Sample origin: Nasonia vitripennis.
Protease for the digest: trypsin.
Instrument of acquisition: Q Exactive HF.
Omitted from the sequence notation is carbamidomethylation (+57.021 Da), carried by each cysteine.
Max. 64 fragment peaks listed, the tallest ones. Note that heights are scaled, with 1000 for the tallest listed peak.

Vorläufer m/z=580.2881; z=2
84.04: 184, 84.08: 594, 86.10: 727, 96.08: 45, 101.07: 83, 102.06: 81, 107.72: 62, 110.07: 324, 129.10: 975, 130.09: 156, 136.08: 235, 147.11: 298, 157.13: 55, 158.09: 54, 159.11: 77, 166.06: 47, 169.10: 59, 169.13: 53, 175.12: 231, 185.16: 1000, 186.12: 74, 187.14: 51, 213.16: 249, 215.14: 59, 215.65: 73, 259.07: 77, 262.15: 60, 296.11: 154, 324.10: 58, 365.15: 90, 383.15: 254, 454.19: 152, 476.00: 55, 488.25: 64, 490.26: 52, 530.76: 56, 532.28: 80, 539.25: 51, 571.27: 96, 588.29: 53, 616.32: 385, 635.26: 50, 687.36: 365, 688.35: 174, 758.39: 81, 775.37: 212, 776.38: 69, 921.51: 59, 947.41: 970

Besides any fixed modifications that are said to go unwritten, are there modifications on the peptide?
No, none to report.

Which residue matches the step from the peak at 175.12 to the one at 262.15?
They sit 87.03 apart, and that matches serine (S) (residue mass 87.03).

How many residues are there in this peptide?
Residues: 11.

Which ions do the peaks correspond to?
- 175.12: y1
- 262.15: y2
- 532.28: y5
- 775.37: y7
- 947.41: y9
- 530.76: y10(2+)
- 213.16: b2
- 158.09: y1-NH3
- 185.16: a2
- 84.04: imm. E-H2O
- 86.10: imm. L/I
- 102.06: imm. E

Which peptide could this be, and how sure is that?
VIGDNENGVSR (99%)

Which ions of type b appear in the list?
b2.

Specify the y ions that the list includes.
y1, y2, y5, y7, y9 and y10.

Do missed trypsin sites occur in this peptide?
Zero.

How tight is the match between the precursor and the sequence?
m/z (calc) = 580.2887; error = -1.1 ppm.